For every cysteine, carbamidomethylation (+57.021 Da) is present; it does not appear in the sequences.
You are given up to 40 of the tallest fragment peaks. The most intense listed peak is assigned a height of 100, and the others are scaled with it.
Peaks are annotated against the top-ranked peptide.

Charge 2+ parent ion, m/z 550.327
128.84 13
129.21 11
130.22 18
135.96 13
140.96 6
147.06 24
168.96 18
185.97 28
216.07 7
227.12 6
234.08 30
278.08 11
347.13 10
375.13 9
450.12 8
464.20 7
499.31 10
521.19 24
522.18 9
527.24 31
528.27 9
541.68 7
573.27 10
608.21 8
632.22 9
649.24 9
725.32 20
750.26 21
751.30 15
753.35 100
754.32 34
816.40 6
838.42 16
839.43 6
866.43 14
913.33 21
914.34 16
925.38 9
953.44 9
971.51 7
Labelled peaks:
147.06 y1+
185.97 a2+
216.07 y2-H2O+
234.08 y2+
278.08 y5-H2O++
347.13 y3+
499.31 a5+
527.24 b5+
528.27 b5+ isotope
573.27 y5+
725.32 a7+
753.35 b7+
754.32 b7+ isotope
838.42 a8+
866.43 b8+
925.38 y9-H2O+ or a9+
953.44 b9+
Candidates, best first:
  RGVTLPEISK (prob. 0.90)
PTMs: none; Formula: C48H86N14O15; Monoisotopic mass: 1098.6397 Da; Matched intensity: 58%; Organism: Trichodesmium erythraeum; Measured neutral mass: 1098.639 Da

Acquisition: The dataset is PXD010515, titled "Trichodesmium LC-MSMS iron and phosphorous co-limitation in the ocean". organism=Trichodesmium erythraeum IMS101. Conditions of this sample: strain: IMS101. Peptides were produced with trypsin as the protease. Data acquired on Orbitrap Fusion. Fragments were measured at unit resolution, so match them within 0.5 m/z.